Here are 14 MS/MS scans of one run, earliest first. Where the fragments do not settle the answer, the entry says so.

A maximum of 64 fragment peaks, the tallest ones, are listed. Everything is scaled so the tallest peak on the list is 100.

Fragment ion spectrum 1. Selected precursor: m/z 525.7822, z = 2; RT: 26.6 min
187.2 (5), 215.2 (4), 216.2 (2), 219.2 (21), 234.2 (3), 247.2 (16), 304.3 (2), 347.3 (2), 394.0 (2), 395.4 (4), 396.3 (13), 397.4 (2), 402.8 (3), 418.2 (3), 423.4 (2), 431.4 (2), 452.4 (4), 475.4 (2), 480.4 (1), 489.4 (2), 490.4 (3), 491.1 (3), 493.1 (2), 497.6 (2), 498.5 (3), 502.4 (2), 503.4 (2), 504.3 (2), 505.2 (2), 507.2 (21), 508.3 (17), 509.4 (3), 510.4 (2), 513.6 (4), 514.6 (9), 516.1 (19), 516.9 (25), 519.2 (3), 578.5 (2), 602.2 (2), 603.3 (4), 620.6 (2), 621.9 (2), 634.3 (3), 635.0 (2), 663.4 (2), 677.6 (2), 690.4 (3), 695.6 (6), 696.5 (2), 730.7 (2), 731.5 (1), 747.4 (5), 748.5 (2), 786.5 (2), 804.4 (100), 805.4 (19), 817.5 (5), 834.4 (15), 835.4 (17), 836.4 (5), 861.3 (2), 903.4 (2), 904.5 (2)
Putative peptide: FVGGSQQISK
Probability correct: 0.99
Modified residues: none | Error: -0.7 ppm
Identified fragments: 234.2 (y2), 475.4 (y4), 603.3 (y5), 690.4 (y6), 747.4 (y7), 804.4 (y8), 402.8 (y8++), 452.4 (y9++), 247.2 (b2), 817.5 (b8), 786.5 (y8-H2O), 219.2 (a2), 516.9 (parent-H2O++), 748.5 (y7 isotope), 805.4 (y8 isotope)

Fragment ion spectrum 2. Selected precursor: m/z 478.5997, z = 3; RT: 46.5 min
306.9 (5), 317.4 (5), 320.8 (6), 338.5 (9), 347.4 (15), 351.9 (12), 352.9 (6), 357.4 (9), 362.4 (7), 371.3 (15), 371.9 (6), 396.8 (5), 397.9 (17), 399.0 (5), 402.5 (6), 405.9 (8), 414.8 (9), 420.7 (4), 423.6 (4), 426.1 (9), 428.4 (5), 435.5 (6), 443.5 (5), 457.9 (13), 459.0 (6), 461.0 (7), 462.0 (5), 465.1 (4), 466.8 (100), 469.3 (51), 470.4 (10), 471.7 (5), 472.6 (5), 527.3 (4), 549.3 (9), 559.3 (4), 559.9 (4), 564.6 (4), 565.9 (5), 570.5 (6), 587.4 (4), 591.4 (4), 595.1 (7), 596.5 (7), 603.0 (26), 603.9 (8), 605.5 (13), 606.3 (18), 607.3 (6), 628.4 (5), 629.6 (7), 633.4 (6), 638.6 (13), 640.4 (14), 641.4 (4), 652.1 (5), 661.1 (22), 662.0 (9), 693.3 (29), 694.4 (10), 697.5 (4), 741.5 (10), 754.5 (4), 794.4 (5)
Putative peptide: IGKVEITSGSDLSK
Probability correct: 0.99
Modified residues: none | Error: -0.0 ppm
Identified fragments: 549.3 (y5), 606.3 (y6), 693.3 (y7), 794.4 (y8), 397.9 (y8++), 661.1 (y13++), 527.3 (b5), 640.4 (b6), 741.5 (b7), 371.3 (b7++), 414.8 (b8++), 347.4 (y7++ or y3), 607.3 (y6 isotope), 641.4 (b6 isotope), 694.4 (y7 isotope)

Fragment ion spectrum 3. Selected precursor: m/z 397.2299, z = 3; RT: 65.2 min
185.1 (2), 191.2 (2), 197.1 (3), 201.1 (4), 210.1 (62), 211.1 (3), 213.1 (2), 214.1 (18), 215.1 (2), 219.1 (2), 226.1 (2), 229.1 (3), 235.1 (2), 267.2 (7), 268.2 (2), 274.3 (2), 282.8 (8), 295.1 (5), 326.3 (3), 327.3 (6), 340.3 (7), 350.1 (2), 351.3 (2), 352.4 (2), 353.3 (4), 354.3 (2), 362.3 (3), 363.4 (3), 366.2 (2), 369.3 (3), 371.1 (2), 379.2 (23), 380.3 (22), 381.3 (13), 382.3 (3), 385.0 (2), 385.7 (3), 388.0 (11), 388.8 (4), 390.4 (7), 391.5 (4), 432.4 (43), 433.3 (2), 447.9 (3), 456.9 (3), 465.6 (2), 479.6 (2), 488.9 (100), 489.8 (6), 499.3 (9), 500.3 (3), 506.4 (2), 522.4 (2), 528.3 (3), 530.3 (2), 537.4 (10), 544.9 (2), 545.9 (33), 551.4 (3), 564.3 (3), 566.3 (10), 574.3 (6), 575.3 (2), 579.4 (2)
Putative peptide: VNLALDNFKR
Probability correct: 0.80
Identified fragments: 564.3 (y4), 432.4 (y7++), 488.9 (y8++), 545.9 (y9++), 214.1 (b2), 327.3 (b3), 499.3 (b9-H2O++)

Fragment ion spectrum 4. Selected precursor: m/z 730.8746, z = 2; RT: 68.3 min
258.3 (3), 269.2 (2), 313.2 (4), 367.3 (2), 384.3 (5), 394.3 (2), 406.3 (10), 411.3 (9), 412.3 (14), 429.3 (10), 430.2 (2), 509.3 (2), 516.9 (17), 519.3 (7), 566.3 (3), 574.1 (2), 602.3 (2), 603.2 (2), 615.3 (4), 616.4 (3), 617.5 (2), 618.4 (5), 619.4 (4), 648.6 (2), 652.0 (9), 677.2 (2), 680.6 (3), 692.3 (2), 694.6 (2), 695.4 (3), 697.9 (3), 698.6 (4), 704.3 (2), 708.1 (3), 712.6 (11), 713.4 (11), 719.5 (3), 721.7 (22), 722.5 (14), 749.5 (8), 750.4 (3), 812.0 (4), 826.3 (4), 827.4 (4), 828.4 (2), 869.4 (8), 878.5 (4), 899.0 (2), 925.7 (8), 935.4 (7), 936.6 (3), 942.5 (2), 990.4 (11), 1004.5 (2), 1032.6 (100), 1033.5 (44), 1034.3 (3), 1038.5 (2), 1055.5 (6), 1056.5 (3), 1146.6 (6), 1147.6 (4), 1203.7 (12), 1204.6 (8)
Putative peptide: TGVGNPGEMVISTAK
Probability correct: 0.99
Modified residues: none | Error: +0.4 ppm
Identified fragments: 406.3 (y4), 519.3 (y5), 618.4 (y6), 749.5 (y7), 878.5 (y8), 935.4 (y9), 1032.6 (y10), 516.9 (y10++), 1146.6 (y11), 1203.7 (y12), 652.0 (y13++), 680.6 (y14++), 258.3 (b3), 429.3 (b5), 712.6 (b8), 942.5 (b10), 1055.5 (b11), 411.3 (b5-H2O), 412.3 (b5-NH3), 509.3 (b6-NH3), 566.3 (b7-NH3), 695.4 (b8-NH3), 826.3 (b9-NH3), 1038.5 (b11-NH3), 721.7 (parent-H2O++), 430.2 (b5 isotope), 750.4 (y7 isotope), 936.6 (y9 isotope), 1033.5 (y10 isotope), 1056.5 (b11 isotope), 1147.6 (y11 isotope), 1204.6 (y12 isotope)

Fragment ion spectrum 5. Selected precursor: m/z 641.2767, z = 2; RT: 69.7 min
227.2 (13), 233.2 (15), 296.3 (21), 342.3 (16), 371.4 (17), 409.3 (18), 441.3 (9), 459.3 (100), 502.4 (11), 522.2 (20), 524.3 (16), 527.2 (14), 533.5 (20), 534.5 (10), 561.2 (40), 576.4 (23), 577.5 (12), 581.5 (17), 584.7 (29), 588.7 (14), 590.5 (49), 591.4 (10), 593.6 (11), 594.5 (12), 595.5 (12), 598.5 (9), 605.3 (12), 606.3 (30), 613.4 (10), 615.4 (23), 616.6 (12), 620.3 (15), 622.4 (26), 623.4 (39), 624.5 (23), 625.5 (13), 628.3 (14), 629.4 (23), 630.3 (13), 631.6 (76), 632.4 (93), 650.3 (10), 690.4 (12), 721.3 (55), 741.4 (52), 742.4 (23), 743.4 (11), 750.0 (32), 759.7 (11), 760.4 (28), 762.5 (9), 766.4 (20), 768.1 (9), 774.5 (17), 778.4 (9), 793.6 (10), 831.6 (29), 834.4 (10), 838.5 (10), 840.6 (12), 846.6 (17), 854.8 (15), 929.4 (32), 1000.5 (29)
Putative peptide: GMQMLAQSEEAS
Probability correct: 0.90
Modified residues: none | Error: +0.9 ppm
Identified fragments: 522.2 (y5), 650.3 (y6), 721.3 (y7), 834.4 (y8), 561.2 (b5), 760.4 (b7), 632.4 (parent-H2O++)

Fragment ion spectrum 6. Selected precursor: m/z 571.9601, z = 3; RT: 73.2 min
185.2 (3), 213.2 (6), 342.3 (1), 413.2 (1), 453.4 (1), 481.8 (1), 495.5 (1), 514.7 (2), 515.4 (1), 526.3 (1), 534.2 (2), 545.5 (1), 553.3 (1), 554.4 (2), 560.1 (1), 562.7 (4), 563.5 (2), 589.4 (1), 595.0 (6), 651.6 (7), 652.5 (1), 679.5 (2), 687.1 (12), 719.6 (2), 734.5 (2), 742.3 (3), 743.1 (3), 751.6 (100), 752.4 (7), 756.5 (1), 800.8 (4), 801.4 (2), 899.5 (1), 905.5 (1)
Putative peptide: LVEALC[+57.0215]AEHGINLM[+15.9949]K
Probability correct: 0.90
Modified residues: carbamidomethylation on C6 and oxidation on M14 | Error: -0.3 ppm
Identified fragments: 595.0 (y10++), 651.6 (y11++), 687.1 (y12++), 751.6 (y13++), 800.8 (y14++), 213.2 (b2), 742.3 (y13-H2O++), 185.2 (a2)

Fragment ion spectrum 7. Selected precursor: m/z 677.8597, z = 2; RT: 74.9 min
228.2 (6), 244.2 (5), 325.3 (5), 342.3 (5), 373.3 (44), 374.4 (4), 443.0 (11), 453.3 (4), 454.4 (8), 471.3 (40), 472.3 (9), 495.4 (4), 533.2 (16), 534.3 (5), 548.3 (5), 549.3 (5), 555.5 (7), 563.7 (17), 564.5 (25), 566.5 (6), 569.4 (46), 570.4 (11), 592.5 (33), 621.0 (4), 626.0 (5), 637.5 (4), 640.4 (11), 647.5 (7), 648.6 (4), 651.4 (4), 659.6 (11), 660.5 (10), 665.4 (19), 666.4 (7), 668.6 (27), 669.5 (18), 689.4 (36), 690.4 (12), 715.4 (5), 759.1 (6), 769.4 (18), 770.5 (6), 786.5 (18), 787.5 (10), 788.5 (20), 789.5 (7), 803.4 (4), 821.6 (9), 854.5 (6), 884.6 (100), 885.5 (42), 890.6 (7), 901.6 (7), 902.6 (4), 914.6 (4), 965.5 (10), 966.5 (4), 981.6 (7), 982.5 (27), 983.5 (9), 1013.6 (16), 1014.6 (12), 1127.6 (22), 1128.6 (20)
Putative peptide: NLNEPFAPVPTR
Probability correct: 0.99
Modified residues: none | Error: +0.6 ppm
Identified fragments: 373.3 (y3), 472.3 (y4), 569.4 (y5), 640.4 (y6), 787.5 (y7), 884.6 (y8), 443.0 (y8++), 1013.6 (y9), 1127.6 (y10), 564.5 (y10++), 621.0 (y11++), 228.2 (b2), 342.3 (b3), 471.3 (b4), 715.4 (b6), 786.5 (b7), 982.5 (b9), 325.3 (b3-NH3), 453.3 (b4-H2O), 769.4 (b7-NH3), 965.5 (b9-NH3), 454.4 (y4-H2O or b4-NH3), 374.4 (y3 isotope), 570.4 (y5 isotope), 885.5 (y8 isotope), 966.5 (b9-NH3 isotope), 983.5 (b9 isotope), 1014.6 (y9 isotope), 1128.6 (y10 isotope)

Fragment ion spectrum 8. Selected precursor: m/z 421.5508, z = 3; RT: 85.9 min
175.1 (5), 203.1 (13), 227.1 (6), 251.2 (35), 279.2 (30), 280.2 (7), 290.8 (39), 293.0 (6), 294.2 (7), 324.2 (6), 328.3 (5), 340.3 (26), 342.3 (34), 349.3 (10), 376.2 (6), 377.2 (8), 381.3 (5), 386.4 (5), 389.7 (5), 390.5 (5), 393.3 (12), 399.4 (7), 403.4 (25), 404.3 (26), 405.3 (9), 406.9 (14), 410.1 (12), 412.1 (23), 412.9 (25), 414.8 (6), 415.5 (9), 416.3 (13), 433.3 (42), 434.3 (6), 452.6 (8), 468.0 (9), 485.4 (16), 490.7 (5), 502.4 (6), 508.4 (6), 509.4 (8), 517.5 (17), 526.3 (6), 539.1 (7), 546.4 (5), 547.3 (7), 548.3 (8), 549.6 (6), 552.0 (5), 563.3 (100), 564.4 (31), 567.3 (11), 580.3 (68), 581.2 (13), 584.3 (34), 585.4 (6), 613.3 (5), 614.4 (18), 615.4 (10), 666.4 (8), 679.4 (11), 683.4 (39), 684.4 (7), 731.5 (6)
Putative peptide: DNVGVVVFGNDK
Probability correct: 0.99
Modified residues: none | Error: +0.2 ppm
Identified fragments: 376.2 (y3), 433.3 (y4), 580.3 (y5), 290.8 (y5++), 679.4 (y6), 340.3 (y6++), 389.7 (y7++), 468.0 (y9++), 517.5 (y10++), 485.4 (b5), 584.3 (b6), 683.4 (b7), 342.3 (b7++), 406.9 (b8-H2O++), 434.3 (y4 isotope), 581.2 (y5 isotope), 585.4 (b6 isotope), 684.4 (b7 isotope)

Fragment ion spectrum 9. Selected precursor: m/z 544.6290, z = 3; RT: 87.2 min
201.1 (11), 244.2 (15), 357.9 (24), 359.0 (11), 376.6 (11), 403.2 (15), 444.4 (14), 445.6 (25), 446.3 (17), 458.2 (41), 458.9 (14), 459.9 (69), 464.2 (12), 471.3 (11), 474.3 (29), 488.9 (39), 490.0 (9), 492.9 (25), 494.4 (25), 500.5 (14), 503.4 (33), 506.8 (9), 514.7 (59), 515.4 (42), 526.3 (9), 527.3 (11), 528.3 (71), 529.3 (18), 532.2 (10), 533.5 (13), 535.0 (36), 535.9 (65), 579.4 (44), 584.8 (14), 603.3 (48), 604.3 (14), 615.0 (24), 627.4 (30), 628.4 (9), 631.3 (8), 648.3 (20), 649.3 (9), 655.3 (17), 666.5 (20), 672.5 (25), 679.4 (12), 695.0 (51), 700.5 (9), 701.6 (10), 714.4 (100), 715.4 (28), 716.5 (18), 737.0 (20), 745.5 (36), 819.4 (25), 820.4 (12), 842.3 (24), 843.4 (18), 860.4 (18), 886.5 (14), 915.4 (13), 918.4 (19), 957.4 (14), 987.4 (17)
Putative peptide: AAASYALGNVSVGNLPK
Probability correct: 0.99
Modified residues: none | Error: -1.7 ppm
Identified fragments: 244.2 (y2), 471.3 (y4), 528.3 (y5), 627.4 (y6), 714.4 (y7), 357.9 (y7++), 492.9 (y10++), 584.8 (y12++), 666.5 (y13++), 745.5 (y15++), 648.3 (b7), 819.4 (b9), 918.4 (b10), 459.9 (b10++), 503.4 (b11++), 695.0 (b15++), 494.4 (b11-H2O++), 464.2 (b5 or y9++), 529.3 (y5 isotope), 628.4 (y6 isotope), 649.3 (b7 isotope), 715.4 (y7 isotope), 820.4 (b9 isotope)

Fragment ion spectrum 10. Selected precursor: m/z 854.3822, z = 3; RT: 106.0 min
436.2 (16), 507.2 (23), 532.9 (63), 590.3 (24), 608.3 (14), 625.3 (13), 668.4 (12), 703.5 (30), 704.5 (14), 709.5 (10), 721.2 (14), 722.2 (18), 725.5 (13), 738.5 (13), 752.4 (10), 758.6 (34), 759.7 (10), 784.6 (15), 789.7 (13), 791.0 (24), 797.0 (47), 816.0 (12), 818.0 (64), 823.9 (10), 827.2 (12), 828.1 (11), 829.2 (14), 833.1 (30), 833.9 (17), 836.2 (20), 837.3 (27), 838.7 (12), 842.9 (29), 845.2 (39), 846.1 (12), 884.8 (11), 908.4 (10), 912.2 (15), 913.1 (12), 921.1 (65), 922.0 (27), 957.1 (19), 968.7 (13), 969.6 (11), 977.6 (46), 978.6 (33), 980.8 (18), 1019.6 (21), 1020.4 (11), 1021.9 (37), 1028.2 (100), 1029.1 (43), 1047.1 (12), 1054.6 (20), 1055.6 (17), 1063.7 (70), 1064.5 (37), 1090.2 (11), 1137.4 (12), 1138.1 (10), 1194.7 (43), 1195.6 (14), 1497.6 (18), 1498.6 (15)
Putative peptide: [+42.0106]-MDFATLDM[+15.9949]ENRDPNDINNHLK
Probability correct: 0.99
Modified residues: acetylation on the N-terminus and oxidation on M8 | Error: -2.9 ppm
Identified fragments: 625.3 (y5), 738.5 (y6), 532.9 (y9++), 668.4 (y11++), 725.5 (y12++), 921.1 (y15++), 977.6 (y16++), 1028.2 (y17++), 1063.7 (y18++), 709.5 (y18+++), 1137.4 (y19++), 758.6 (y19+++), 1194.7 (y20++), 797.0 (y20+++), 436.2 (b3), 507.2 (b4), 721.2 (b6), 836.2 (b7), 1497.6 (b12), 590.3 (y10++ or b5-H2O), 608.3 (b5 or y5-NH3), 1498.6 (b12 isotope)

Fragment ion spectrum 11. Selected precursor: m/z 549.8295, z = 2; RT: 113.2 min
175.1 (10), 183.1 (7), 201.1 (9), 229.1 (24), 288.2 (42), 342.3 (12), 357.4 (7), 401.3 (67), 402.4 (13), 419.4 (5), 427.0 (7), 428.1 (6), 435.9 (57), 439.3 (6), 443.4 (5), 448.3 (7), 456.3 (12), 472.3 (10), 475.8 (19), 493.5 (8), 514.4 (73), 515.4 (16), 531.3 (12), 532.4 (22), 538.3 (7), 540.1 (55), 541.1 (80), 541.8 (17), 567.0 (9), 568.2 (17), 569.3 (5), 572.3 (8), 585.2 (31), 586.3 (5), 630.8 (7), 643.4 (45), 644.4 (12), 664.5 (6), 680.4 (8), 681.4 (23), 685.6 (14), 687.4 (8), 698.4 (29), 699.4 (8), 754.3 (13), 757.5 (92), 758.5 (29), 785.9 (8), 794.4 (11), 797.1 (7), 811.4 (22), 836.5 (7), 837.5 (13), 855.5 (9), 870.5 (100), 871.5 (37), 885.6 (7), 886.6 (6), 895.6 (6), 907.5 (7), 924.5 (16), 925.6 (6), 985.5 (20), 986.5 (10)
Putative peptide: IDINEIILR
Probability correct: 0.99
Modified residues: none | Error: -0.0 ppm
Identified fragments: 175.1 (y1), 288.2 (y2), 401.3 (y3), 514.4 (y4), 643.4 (y5), 757.5 (y6), 870.5 (y7), 435.9 (y7++), 985.5 (y8), 493.5 (y8++), 229.1 (b2), 342.3 (b3), 456.3 (b4), 585.2 (b5), 698.4 (b6), 811.4 (b7), 924.5 (b8), 439.3 (b4-NH3), 568.2 (b5-NH3), 680.4 (b6-H2O), 681.4 (b6-NH3), 794.4 (b7-NH3), 907.5 (b8-NH3), 201.1 (a2), 541.1 (parent-H2O++), 402.4 (y3 isotope), 515.4 (y4 isotope), 569.3 (b5-NH3 isotope), 586.3 (b5 isotope), 644.4 (y5 isotope), 699.4 (b6 isotope), 758.5 (y6 isotope), 871.5 (y7 isotope), 925.6 (b8 isotope), 986.5 (y8 isotope)

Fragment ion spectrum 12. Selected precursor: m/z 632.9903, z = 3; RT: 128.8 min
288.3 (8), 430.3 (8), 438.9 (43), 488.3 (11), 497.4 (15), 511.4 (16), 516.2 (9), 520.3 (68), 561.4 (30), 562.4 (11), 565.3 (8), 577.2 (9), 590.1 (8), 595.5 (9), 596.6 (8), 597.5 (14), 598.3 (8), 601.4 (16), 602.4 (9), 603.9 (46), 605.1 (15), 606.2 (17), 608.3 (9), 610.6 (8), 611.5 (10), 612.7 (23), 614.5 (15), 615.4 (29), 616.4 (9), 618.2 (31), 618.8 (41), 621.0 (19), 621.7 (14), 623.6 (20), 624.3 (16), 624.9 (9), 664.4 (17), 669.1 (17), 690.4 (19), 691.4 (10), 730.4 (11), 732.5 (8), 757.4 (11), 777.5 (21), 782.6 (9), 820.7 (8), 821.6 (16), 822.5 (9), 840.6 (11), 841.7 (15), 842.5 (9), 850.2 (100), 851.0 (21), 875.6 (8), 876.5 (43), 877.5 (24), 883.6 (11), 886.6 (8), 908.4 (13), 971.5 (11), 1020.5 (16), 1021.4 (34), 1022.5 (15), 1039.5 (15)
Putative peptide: VVDMKDYGIWEPFAVK
Probability correct: 0.99
Modified residues: none | Error: -0.0 ppm
Identified fragments: 561.4 (y5), 690.4 (y6), 876.5 (y7), 438.9 (y7++), 850.2 (y14++), 908.4 (b8), 1021.4 (b9), 511.4 (b9++), 669.1 (b11++), 562.4 (y5 isotope), 691.4 (y6 isotope), 877.5 (y7 isotope), 1022.5 (b9 isotope)

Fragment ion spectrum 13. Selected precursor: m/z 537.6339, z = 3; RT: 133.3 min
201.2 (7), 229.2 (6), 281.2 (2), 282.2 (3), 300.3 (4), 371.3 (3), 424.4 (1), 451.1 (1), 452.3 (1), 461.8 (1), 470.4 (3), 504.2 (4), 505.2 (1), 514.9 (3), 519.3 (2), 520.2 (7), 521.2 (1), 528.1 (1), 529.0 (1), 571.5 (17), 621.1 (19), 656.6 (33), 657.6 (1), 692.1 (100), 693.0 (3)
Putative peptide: DLAAVIQNIADSRPK
Probability correct: 0.90
Modified residues: none | Error: +0.7 ppm
Identified fragments: 514.9 (y9++), 571.5 (y10++), 621.1 (y11++), 656.6 (y12++), 692.1 (y13++), 229.2 (b2), 300.3 (b3), 371.3 (b4), 282.2 (b3-H2O), 201.2 (a2)

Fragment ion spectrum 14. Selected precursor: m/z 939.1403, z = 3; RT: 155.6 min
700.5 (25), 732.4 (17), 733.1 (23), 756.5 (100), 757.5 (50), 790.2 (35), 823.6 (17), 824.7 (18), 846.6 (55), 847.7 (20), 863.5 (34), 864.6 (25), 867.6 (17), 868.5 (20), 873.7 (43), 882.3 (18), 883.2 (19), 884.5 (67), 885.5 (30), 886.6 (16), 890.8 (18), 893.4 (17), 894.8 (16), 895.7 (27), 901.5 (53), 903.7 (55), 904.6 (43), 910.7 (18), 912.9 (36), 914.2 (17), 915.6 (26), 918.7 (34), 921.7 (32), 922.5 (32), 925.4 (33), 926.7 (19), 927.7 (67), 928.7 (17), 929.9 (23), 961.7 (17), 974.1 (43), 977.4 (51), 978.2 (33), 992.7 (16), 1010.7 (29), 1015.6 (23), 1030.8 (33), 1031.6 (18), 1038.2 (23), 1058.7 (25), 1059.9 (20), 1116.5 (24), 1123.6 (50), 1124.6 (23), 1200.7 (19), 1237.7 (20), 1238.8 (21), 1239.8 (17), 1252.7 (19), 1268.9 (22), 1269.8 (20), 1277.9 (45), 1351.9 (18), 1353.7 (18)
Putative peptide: NFPLDLYFLNDPSYTMQPLQASLK
Probability correct: 0.90
Modified residues: none | Error: +1.9 ppm
Identified fragments: 756.5 (y7), 884.5 (y8), 1015.6 (y9), 732.4 (y13++), 790.2 (y14++), 903.7 (y16++), 977.4 (y17++), 1058.7 (y18++), 1277.9 (y22++), 700.5 (b6), 863.5 (b7), 1010.7 (b8), 1123.6 (b9), 1237.7 (b10), 1030.8 (b17++), 757.5 (y7 isotope), 885.5 (y8 isotope), 1124.6 (b9 isotope)

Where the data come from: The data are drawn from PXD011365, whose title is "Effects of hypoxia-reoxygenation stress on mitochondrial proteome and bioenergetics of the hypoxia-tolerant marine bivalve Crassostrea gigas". The sample was sourced from Magallana gigas. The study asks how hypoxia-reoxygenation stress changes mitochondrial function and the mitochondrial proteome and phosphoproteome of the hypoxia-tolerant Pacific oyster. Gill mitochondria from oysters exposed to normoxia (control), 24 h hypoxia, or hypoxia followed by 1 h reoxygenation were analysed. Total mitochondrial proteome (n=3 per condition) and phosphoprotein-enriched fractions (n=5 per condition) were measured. The sample: material: gill mitochondria; extract: phosphoprotein-enriched mitochondrial proteins. The protease here was trypsin. The technique used to fragment the peptides was CID. Low-resolution MS/MS; allow 0.5 m/z on fragment masses.